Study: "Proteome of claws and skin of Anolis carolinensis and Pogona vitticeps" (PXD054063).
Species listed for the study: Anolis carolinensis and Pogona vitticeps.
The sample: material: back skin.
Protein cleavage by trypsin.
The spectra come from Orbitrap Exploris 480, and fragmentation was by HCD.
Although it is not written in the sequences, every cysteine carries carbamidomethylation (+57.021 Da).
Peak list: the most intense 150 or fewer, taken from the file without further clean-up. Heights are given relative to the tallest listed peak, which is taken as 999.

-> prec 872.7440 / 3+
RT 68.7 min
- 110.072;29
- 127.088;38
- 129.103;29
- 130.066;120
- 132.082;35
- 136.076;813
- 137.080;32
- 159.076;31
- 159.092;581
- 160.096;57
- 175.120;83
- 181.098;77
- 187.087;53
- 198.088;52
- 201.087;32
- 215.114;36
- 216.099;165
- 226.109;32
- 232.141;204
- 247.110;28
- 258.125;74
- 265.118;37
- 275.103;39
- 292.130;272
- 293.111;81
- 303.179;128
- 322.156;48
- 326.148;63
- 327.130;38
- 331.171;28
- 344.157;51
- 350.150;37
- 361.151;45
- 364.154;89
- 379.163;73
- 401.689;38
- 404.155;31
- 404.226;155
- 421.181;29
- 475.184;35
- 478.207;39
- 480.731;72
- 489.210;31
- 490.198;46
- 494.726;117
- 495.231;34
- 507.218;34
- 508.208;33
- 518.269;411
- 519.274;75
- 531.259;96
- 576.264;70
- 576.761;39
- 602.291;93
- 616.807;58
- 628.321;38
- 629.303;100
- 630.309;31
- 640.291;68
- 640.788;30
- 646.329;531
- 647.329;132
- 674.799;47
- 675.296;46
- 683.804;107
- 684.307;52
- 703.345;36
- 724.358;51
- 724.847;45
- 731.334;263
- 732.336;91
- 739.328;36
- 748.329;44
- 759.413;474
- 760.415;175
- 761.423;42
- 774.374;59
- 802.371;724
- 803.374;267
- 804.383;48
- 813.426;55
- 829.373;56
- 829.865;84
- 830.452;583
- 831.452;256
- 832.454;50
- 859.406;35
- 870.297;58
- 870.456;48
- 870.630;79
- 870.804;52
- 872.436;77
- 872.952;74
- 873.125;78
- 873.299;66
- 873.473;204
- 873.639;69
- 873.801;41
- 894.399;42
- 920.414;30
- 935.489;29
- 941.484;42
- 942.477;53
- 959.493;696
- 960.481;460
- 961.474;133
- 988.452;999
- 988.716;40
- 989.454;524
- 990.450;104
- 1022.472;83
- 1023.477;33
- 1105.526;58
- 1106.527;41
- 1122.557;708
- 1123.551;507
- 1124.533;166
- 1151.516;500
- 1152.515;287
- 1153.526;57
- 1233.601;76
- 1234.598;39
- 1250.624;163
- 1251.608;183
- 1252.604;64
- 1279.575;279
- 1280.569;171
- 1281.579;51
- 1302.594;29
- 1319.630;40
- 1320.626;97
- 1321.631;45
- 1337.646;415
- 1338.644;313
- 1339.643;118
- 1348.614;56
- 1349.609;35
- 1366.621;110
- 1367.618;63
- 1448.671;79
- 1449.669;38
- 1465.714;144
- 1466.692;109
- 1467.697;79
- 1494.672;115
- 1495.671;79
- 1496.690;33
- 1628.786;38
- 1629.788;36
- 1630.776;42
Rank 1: SSRAEAEAWYQSQYEALQNTAGR
Posterior probability: 99%
Theoretical neutral mass: 2615.2001 Da
Bond coverage: 19 of 22
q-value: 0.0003
Protein: Keratin, type II cytoskeletal cochleal-like (LOC110090297, A0A6J0VFV2)
Taxon: Pogona vitticeps
Fragment annotation: 988.45 b9, 136.08 Imm-Y, 802.37 b8, 1122.56 y10, 959.49 y9, 830.45 y8, 159.09 Imm-W, 646.33 y6, 989.45 b9 M+1, 1123.55 y10 M+1, 1151.52 b10, 759.41 y7, 1337.65 y12, 518.27 y5, 1338.64 y12 M+1, 1152.52 b10 M+1, 1279.58 b11, 292.13 YQ internal, 803.37 b8 M+1, 731.33 b7, 831.45 y8 M+1, 232.14 y2, 760.42 y7 M+1, 1280.57 b11 M+1, 216.10 QS internal, 1250.62 y11, 404.23 y4, 1465.71 y13, 647.33 y6 M+1, 303.18 y3, 1339.64 y12 M+2, 494.73 b9²⁺, 1494.67 b13, 683.80 b12²⁺, 990.45 b9 M+2, 629.30 y6-NH3, 1320.63 y12-NH3, 531.26 b5, 602.29 b6, 732.34 b7 M+1, 364.15 YEA internal, 175.12 y1, 1495.67 b13 M+1, 1448.67 y13-NH3, 1233.60 y11-NH3, 519.27 y5 M+1, 258.13 AW internal, 379.16 YQS internal, 576.26 b10²⁺, 640.29 b11²⁺, 326.15 QSQ-H2O internal, 774.37 a8, 1105.53 y10-NH3, 616.81 y11-H2O²⁺, 160.10 Imm-W M+1, 1153.53 b10 M+2, 829.37 b14²⁺, 813.43 y8-NH3, 198.09 QS-H2O internal, 684.31 b12²⁺ M+1, 724.36 y13-H2O²⁺, 1281.58 b11 M+2, 344.16 QSQ internal, 832.45 y8 M+2, 804.38 b8 M+2, 322.16 WY-CO internal, 674.80 b12-H2O²⁺, 675.30 b12-H2O²⁺ M+1, 1321.63 y12-NH3 M+1, 724.85 y13-NH3²⁺, 361.15 YQS-H2O internal, 941.48 y9-H2O, 761.42 y7 M+2, 1106.53 y10-NH3 M+1, 1319.63 y12-H2O, 478.21 WYQ internal, 1234.60 y11-NH3 M+1, 576.76 b10²⁺ M+1, 1449.67 y13-NH3 M+1, 401.69 b8²⁺, 628.32 y6-H2O, 1628.79 y14, 350.15 WY internal, 215.11 y2-NH3, 1629.79 y14 M+1, 739.33 b13-NH3²⁺, 507.22 YQSQ internal, 495.23 b9²⁺ M+1, 508.21 SQYE internal, 201.09 AE internal, 137.08 Imm-Y M+1, 630.31 y6-NH3 M+1, 640.79 b11²⁺ M+1, 331.17 b3